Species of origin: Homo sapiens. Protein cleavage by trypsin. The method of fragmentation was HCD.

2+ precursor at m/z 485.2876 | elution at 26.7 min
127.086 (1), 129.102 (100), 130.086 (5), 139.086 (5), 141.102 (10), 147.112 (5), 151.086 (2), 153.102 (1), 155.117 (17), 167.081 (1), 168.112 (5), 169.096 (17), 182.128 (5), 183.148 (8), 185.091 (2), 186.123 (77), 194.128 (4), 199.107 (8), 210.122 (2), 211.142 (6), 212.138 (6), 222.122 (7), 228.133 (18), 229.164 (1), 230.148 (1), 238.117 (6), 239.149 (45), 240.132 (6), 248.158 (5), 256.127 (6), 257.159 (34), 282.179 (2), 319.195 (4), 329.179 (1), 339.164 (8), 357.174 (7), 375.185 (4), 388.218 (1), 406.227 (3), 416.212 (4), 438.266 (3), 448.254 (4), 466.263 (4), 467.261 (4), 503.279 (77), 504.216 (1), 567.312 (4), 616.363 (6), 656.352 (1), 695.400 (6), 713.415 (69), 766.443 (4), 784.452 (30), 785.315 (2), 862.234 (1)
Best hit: GKAPLPSATK
Probability correct: 99%
Modified residues: none; Chemical formula: C43H76N12O13; Theoretical neutral mass: 968.5655 Da; Error: -5.0 ppm; Explained intensity: 82%; Cleavages seen: 8 of 9; Protein match: Protein FAM221A (FAM221A, A4D161); Measured neutral mass: 968.561 Da
Fragment ions: y1 at 147.11; y2 at 248.16; y3 at 319.20; y4 at 406.23; y5 at 503.28; y6 at 616.36; y7 at 713.42; y8 at 784.45; b2 at 186.12; b3 at 257.16; y1-18 at 129.10; y1-17 at 130.09; y2-18 at 230.15; y4-18 at 388.22; y7-18 at 695.40; y8-18 at 766.44; b2-18 at 168.11; b2-17 at 169.10; b3-18 at 239.15; b3-17 at 240.13; a3 at 229.16; int PS-18 at 167.08; int PL-28 at 183.15; int PS at 185.09; int PL at 211.14; int PSA-18 at 238.12; int PSA at 256.13; int APL at 282.18; int PSAT at 357.17; int PLPSA at 466.26; int PLPSAT at 567.31